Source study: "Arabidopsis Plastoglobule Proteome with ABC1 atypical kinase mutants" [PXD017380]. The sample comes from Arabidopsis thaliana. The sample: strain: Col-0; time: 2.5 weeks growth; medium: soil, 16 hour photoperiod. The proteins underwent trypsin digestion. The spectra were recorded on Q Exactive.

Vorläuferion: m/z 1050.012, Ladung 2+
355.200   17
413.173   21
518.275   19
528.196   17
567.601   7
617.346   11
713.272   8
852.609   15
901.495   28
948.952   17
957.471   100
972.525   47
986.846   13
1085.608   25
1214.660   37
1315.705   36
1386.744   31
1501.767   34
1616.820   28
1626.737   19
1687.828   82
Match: ANPEADDATEIAGNIVYHAK
Chance of being right: 0.99
Formula: C90H139N25O33; Theoretical neutral mass: 2097.9967 Da; Precursor neutral mass: 2098.009 Da
Matched peaks: 518.275 [y4+], 617.346 [y5+], 901.495 [y8+], 972.525 [y9+], 1085.608 [y10+], 1214.660 [y11+], 1315.705 [y12+], 1386.744 [y13+], 1501.767 [y14+], 1616.820 [y15+], 1687.828 [y16+], 957.471 [y18++], 713.272 [b7+], 948.952 [y18-NH3++], 528.196 [internal-PEADD]